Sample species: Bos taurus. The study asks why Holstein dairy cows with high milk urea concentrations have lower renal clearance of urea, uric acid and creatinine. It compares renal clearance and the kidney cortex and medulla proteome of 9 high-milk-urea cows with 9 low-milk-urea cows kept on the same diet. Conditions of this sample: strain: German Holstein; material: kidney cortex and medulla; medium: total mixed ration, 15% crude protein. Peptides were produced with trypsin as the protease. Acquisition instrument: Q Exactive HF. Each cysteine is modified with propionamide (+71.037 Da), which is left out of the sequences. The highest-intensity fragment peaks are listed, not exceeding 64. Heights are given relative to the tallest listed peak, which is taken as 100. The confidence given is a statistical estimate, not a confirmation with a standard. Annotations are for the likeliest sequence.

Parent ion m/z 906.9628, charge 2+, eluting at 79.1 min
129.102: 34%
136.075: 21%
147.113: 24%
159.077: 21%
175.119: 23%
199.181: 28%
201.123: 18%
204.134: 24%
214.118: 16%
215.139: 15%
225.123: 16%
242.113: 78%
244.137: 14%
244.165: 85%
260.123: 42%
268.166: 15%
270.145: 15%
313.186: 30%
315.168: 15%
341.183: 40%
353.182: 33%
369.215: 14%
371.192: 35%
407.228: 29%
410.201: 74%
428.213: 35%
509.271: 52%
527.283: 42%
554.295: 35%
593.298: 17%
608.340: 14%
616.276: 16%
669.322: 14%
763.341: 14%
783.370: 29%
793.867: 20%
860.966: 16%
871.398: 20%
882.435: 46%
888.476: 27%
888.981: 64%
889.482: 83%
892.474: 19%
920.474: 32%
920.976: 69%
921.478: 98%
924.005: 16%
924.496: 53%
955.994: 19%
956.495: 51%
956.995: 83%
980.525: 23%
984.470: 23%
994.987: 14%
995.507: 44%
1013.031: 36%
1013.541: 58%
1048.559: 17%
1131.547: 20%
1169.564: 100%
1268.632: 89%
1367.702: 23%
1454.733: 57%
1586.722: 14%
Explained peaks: 147.113 y1 +K, 244.165 y2 +P, 407.228 y3 +Y, 554.295 y4 +F, 669.322 y5 +D, 783.370 y6 +N, 882.435 y7 +V, 1169.564 y9 +CL, 1268.632 y10 +V, 1367.702 y11 +V, 1454.733 y12 +S, 159.077 b2 +TG, 260.123 b3 +T, 129.102 y1-18, 242.113 b3-18, 341.183 b4-18, 428.213 b5-18, 527.283 b6-18, 136.075 imm. Y
Possible peptides: {"TGTVSVVCLVNDFYPK": "confident"}
Chemical formula: C82H129N19O25S
Monoisotopic mass: 1811.9128 Da
Precursor error: -1.0 ppm
Intensity explained: 37%
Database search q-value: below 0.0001